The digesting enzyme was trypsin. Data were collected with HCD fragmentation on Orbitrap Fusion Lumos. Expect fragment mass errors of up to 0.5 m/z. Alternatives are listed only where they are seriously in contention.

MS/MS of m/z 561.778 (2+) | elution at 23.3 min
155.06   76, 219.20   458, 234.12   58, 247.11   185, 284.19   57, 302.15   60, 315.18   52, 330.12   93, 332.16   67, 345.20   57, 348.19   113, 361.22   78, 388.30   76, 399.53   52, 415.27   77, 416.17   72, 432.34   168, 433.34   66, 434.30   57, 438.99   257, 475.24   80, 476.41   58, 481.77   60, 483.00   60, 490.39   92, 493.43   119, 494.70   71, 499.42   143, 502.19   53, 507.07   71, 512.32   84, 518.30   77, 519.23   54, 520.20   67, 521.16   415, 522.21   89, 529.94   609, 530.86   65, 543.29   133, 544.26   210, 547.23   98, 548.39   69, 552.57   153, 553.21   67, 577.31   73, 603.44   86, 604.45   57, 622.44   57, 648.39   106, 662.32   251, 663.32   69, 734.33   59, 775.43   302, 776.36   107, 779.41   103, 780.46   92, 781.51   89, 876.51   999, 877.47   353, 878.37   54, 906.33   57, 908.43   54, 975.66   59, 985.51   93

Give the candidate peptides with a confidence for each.
- M[+15.9949]VTLDDKER, probability 0.98

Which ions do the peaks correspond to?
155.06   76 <?>, 219.20   458 <a2>, 234.12   58 <?>, 247.11   185 <b2>, 284.19   57 <?>, 302.15   60 <?>, 315.18   52 <?>, 330.12   93 <b3-H2O>, 332.16   67 <?>, 345.20   57 <?>, 348.19   113 <b3>, 361.22   78 <?>, 388.30   76 <y6++>, 399.53   52 <?>, 415.27   77 <y3-NH3>, 416.17   72 <?>, 432.34   168 <y3>, 433.34   66 <?>, 434.30   57 <?>, 438.99   257 <y7++>, 475.24   80 <?>, 476.41   58 <?>, 481.77   60 <?>, 483.00   60 <?>, 490.39   92 <?>, 493.43   119 <?>, 494.70   71 <?>, 499.42   143 <?>, 502.19   53 <?>, 507.07   71 <?>, 512.32   84 <?>, 518.30   77 <?>, 519.23   54 <?>, 520.20   67 <?>, 521.16   415 <?>, 522.21   89 <?>, 529.94   609 <?>, 530.86   65 <?>, 543.29   133 <?>, 544.26   210 <?>, 547.23   98 <y4>, 548.39   69 <?>, 552.57   153 <?>, 553.21   67 <?>, 577.31   73 <?>, 603.44   86 <?>, 604.45   57 <?>, 622.44   57 <?>, 648.39   106 <?>, 662.32   251 <y5>, 663.32   69 <?>, 734.33   59 <?>, 775.43   302 <y6>, 776.36   107 <y6 isotope>, 779.41   103 <?>, 780.46   92 <?>, 781.51   89 <?>, 876.51   999 <y7>, 877.47   353 <y7 isotope>, 878.37   54 <?>, 906.33   57 <?>, 908.43   54 <?>, 975.66   59 <y8>, 985.51   93 <?>